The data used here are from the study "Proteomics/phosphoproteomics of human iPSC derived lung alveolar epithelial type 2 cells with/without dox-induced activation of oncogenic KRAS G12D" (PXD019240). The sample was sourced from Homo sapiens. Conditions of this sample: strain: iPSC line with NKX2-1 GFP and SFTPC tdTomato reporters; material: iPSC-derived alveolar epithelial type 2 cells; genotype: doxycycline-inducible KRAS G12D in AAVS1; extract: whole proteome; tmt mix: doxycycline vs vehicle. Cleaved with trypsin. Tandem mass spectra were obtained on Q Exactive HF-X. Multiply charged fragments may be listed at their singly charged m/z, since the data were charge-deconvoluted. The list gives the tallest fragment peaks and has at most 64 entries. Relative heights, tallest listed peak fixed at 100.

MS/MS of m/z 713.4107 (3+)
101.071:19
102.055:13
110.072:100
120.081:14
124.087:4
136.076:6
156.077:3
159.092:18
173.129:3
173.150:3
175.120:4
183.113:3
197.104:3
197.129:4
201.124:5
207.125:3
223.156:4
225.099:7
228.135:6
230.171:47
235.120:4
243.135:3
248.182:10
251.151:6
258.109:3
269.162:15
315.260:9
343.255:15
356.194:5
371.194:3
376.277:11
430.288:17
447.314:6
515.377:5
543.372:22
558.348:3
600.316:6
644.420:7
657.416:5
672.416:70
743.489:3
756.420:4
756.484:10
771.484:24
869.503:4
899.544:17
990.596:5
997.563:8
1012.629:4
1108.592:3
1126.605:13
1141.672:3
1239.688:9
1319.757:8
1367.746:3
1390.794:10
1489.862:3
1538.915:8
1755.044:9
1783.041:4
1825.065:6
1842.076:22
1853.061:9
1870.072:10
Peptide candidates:
  [TMT6plex]-ISLEVQLEQLRPFSHL: high
Modified residues: a TMT 6/10/11-plex tag on the N-terminus
Formula: C95[13C]4H161N24[15N]O27
Calculated mass: 2137.2098 Da
Precursor mass error: +0.2 ppm
Intensity explained: 80%
Bond coverage: 13 of 15
From protein: RalBP1-associated Eps domain-containing protein 1 (REPS1, Q96D71)
Position in protein: 781-796
Neutral mass: 2137.210 Da
Residues the ladder does not order: P12-F13, H15-L16
Matched peaks: 101.071 [immonium Q]; 102.055 [immonium E]; 110.072 [immonium H]; 120.081 [immonium F]; 173.129 [internal SL-CO]; 183.113 [internal SL-H2O]; 197.104 [internal SH-CO]; 201.124 [internal SL]; 225.099 [internal SH]; 228.135 [internal VQ]; 230.171 [intact tag]; 243.135 [internal LE]; 251.151 [y2-H2O]; 258.109 [internal EQ]; 269.162 [y2]; 315.260 [a1]; 343.255 [b1]; 356.194 [y3]; 371.194 [internal QLE]; 430.288 [b2]; 515.377 [a3]; 543.372 [b3]; 600.316 [y5]; 644.420 [a4]; 672.416 [b4]; 743.489 [a5]; 756.420 [y6]; 771.484 [b5]; 869.503 [y7]; 899.544 [b6]; 997.563 [y8]; 1012.629 [b7]; 1108.592 [y9-H2O]; 1126.605 [y9]; 1141.672 [b8]; 1239.688 [y10]; 1367.746 [y11]; 1538.915 [b11]; 1755.044 [a13]; 1783.041 [b13]; 1842.076 [a14]; 1870.072 [b14]